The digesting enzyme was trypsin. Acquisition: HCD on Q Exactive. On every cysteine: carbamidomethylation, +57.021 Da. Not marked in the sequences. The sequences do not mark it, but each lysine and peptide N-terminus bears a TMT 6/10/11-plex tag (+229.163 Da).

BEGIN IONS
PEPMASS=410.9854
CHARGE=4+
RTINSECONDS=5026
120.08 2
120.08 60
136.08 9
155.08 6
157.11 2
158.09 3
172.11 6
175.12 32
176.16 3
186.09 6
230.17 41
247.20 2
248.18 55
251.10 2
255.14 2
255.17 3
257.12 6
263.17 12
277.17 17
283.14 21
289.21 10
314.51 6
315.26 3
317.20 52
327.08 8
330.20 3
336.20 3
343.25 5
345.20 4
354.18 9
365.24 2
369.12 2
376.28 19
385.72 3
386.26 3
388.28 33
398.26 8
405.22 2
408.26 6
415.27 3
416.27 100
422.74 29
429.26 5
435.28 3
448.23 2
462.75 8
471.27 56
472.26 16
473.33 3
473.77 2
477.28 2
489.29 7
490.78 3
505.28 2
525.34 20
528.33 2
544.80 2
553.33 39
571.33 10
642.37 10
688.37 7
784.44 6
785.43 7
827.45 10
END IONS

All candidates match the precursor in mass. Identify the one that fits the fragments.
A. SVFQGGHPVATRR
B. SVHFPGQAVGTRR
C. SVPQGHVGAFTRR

B fits best. A count of matched b and y ions gives 3 for A, 11 for B and 4 for C.

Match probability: 0.99
Fragment matches: 416.27 is b2 | 120.08 is imm. F | 471.27 is y9^2 | 317.20 is b1 | 230.17 is tag ion | 553.33 is b3 | 388.28 is a2 | 175.12 is y1 | 422.74 is y8^2 | 283.14 is int PGQ | 525.34 is a3 | 277.17 is b3^2 | 472.26 is y4-17 | 289.21 is a1 | 642.37 is y6-17 | 571.33 is y5-17 | 827.45 is y8-17 | 354.18 is int PGQA | 462.75 is y9-17^2 | 398.26 is b2-18 | 489.29 is y4 | 155.08 is int PG | 257.12 is int GQA | 186.09 is int GQ | 314.51 is y9^3 | 385.72 is y7-17^2 | 158.09 is y1-17 | 330.20 is y6^2 | 544.80 is y10^2 | 157.11 is y1-18